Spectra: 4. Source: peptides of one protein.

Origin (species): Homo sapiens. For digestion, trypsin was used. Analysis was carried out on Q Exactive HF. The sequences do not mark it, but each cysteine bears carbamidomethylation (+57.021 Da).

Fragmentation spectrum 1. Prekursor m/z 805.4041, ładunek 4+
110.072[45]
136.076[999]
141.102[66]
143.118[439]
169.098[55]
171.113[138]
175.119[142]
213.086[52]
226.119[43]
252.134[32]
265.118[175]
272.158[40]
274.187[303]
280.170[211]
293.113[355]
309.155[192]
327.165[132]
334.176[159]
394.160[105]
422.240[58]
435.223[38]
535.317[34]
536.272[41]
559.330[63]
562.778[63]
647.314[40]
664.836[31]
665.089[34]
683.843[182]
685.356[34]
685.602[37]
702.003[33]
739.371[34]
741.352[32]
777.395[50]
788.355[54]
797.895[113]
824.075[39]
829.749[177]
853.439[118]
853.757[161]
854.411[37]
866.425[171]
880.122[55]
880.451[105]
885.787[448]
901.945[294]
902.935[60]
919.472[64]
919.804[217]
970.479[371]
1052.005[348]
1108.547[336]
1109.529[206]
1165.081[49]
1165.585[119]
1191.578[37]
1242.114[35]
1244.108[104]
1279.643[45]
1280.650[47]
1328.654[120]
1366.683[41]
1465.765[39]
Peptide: GIYETPAGTILYHAHLDIEAFTMDREVR (99%)
Labelled peaks: 175.119 y1 | 274.187 y2 | 559.330 y4 | 280.170 y4++ | 562.778 y9++ | 1366.683 y11 | 683.843 y11++ | 741.352 y12++ | 797.895 y13++ | 866.425 y14++ | 901.945 y15++ | 970.479 y16++ | 647.314 y16+++ | 1052.005 y17++ | 1108.547 y18++ | 739.371 y18+++ | 1165.081 y19++ | 1244.108 y21++ | 829.749 y21+++ | 853.439 y22+++ | 885.787 y23+++ | 919.472 y24+++ | 171.113 b2 | 334.176 b3 | 1279.643 b12 | 143.118 a2 | 141.102 PA-CO internal | 169.098 PA internal | 226.119 PAG internal | 265.118 YE-CO internal | 272.158 GTI internal | 293.113 YE internal | 327.165 TPAG internal | 394.160 YET internal | 110.072 imm. H | 136.076 imm. Y | 1165.585 y19++ isotope | 1280.650 b12 isotope

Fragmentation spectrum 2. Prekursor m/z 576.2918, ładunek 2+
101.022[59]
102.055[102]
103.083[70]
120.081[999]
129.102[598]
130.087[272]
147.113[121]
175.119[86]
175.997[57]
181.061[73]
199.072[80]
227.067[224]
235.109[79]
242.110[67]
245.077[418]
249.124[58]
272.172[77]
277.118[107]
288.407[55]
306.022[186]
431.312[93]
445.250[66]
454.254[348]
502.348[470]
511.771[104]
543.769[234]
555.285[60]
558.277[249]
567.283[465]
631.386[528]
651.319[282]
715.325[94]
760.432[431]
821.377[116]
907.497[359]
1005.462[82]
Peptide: EDFEEARKK (90%)
Labelled peaks: 147.113 y1 | 431.312 y3 | 502.348 y4 | 631.386 y5 | 760.432 y6 | 907.497 y7 | 454.254 y7++ | 511.771 y8++ | 245.077 b2 | 1005.462 b8 | 129.102 y1-H2O | 130.087 y1-NH3 | 445.250 y7-H2O++ | 227.067 b2-H2O | 102.055 a1 | 567.283 parent-H2O++ | 249.124 FE-CO internal | 277.118 FE internal | 120.081 imm. F

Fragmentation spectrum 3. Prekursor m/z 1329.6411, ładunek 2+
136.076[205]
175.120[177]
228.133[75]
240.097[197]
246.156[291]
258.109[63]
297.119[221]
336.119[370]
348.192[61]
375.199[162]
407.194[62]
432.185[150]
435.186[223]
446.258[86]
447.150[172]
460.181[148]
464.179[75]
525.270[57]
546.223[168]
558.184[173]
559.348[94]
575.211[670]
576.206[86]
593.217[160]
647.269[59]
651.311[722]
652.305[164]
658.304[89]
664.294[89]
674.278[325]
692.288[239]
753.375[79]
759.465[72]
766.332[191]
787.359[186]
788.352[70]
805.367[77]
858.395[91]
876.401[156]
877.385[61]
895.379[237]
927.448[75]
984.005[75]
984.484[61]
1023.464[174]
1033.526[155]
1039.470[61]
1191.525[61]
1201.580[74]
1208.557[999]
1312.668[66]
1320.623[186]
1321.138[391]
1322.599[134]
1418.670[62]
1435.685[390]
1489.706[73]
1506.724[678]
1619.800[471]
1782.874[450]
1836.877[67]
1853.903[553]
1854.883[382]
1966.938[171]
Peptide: EQGYDVIAYLANIGQKEDFEEAR (99%)
Labelled peaks: 175.120 y1 | 246.156 y2 | 375.199 y3 | 651.311 y5 | 766.332 y6 | 895.379 y7 | 1023.464 y8 | 1208.557 y10 | 1435.685 y12 | 1506.724 y13 | 1619.800 y14 | 1782.874 y15 | 1853.903 y16 | 927.448 y16++ | 984.005 y17++ | 1033.526 y18++ | 258.109 b2 | 593.217 b5 | 692.288 b6 | 805.367 b7 | 876.401 b8 | 1039.470 b9 | 877.385 y7-H2O | 1191.525 y10-NH3 | 652.305 y11-H2O++ | 1418.670 y12-NH3 | 1836.877 y16-NH3 | 240.097 b2-H2O | 297.119 b3-H2O | 460.181 b4-H2O | 575.211 b5-H2O | 674.278 b6-H2O | 787.359 b7-H2O | 788.352 b7-NH3 | 858.395 b8-H2O | 1489.706 b14-H2O | 664.294 a6 | 1320.623 parent-H2O++ | 1321.138 parent-NH3++ | 228.133 NI internal | 336.119 GYD internal | 348.192 IAY internal | 435.186 GYDV internal | 464.179 QGYD internal | 136.076 imm. Y

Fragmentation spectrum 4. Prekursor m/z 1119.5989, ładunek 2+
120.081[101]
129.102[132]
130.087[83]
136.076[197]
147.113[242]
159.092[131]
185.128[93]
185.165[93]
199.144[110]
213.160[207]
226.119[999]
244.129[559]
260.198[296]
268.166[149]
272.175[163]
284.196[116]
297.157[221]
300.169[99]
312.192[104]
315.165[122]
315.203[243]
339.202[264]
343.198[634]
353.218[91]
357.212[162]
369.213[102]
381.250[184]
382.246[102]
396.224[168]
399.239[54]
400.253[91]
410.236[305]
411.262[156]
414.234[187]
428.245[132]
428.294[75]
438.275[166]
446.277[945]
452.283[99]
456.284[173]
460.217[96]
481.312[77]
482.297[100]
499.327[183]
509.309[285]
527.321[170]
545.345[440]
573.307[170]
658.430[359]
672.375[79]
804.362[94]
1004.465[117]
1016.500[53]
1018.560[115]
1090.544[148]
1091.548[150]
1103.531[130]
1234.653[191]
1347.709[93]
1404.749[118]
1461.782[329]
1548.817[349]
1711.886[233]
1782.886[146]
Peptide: GSVVLAYSGGLDTSCILVWLK (99%)
Labelled peaks: 147.113 y1 | 260.198 y2 | 446.277 y3 | 545.345 y4 | 658.430 y5 | 1234.653 y10 | 1404.749 y12 | 1461.782 y13 | 1548.817 y14 | 1711.886 y15 | 1782.886 y16 | 244.129 b3 | 343.198 b4 | 456.284 b5 | 527.321 b6 | 129.102 y1-H2O | 130.087 y1-NH3 | 226.119 b3-H2O | 438.275 b5-H2O | 509.309 b6-H2O | 672.375 b7-H2O | 315.203 a4 | 499.327 a6 | 185.128 LA internal | 185.165 VL-CO internal | 199.144 VV internal | 213.160 VL internal | 272.175 WL-CO internal | 284.196 VLA internal | 300.169 WL internal | 315.165 SGGL internal | 399.239 LVW internal | 136.076 imm. Y | 159.092 imm. W

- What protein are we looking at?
  Argininosuccinate synthase (ASS1, P00966).

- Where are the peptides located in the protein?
  GSVVLAYSGGLDTSCILVWLK (5-25), EQGYDVIAYLANIGQKEDFEEAR (26-48), EDFEEARKK (42-50), GIYETPAGTILYHAHLDIEAFTMDREVR (280-307).

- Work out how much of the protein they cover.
  The sequence coverage is 74 of 412 residues, equal to 18%.